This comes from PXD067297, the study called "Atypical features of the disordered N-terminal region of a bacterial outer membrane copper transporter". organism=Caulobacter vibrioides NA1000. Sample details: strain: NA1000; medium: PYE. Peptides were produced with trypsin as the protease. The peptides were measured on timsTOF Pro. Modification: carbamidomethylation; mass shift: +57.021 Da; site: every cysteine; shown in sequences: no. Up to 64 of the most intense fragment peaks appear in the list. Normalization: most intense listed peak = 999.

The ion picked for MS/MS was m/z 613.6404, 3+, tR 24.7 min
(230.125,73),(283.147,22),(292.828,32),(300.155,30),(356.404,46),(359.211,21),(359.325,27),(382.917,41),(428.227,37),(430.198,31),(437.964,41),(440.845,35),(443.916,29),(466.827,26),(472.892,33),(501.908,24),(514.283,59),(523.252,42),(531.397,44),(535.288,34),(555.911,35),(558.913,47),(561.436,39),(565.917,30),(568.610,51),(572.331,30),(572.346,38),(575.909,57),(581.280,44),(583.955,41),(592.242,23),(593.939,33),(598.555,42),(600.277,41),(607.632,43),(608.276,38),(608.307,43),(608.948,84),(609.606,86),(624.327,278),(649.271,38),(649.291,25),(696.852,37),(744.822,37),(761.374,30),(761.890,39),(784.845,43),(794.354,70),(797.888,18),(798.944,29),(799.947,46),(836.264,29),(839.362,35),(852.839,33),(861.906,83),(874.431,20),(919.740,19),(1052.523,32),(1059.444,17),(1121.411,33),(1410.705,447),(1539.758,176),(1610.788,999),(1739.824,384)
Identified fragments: [(572.346, "y5"), (514.283, "y9^2+"), (624.327, "y11^2+"), (1410.705, "y12"), (1539.758, "y13"), (1610.788, "y14"), (1739.824, "y15"), (300.155, "b3"), (649.291, "b6"), (696.852, "y12-18^2+"), (761.374, "y13-18^2+"), (861.906, "y15-17^2+"), (607.632, "prec-18^3+")]
Matches:
1. VEAEYGYRPSDLQGVR (probable)
Mods: none; Formula: C80H123N23O27; Monoisotopic mass: 1837.8959 Da; Mass error: +1.9 ppm; Cleavages seen: 8 of 15; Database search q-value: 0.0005; Organism: Caulobacter vibrioides; Measured neutral mass: 1837.899 Da; Order not fixed by the main ion series: R8-D11, L12-R16